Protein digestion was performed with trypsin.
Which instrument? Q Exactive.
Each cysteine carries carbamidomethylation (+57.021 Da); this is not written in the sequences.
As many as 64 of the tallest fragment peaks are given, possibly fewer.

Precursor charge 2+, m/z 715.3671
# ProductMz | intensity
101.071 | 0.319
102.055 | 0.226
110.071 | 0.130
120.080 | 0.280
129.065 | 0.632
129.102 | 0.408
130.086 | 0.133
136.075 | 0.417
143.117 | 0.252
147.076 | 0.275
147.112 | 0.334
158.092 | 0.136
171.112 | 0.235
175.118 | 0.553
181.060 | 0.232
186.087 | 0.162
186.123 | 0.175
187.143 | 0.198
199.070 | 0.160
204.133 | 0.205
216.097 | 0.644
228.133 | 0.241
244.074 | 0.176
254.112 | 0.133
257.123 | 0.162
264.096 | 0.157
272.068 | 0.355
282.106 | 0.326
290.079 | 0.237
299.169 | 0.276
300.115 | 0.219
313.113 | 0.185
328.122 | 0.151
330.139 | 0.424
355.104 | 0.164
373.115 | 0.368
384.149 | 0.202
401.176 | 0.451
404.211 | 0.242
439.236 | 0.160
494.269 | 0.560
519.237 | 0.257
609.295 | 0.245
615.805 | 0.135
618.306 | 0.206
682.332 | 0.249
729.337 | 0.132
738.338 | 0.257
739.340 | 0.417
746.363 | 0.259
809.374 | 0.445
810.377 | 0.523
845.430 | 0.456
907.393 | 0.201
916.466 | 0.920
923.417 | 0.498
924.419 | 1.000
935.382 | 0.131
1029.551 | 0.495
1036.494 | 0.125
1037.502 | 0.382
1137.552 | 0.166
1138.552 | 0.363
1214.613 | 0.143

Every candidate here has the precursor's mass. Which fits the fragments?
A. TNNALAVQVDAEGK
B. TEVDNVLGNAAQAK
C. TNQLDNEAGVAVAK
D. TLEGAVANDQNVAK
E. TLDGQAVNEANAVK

Final answer: A, TNNALAVQVDAEGK. Matching b and y ions: 12 for A, 1 for B, 3 for C, 2 for D and 1 for E.

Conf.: very strong
Interpreted peaks: 101.071 -> immonium Q; 102.055 -> immonium E; 129.102 -> y1-H2O; 130.086 -> y1-NH3; 147.112 -> y1; 186.123 -> y2-H2O; 199.070 -> b2-NH3; 204.133 -> y2; 216.097 -> b2; 299.169 -> int NAL; 313.113 -> b3-NH3; 330.139 -> b3; 384.149 -> b4-NH3; 401.176 -> b4; 404.211 -> y4; 519.237 -> y5; 618.306 -> y6; 729.337 -> y7-NH3; 746.363 -> y7; 845.430 -> y8; 916.466 -> y9; 1029.551 -> y10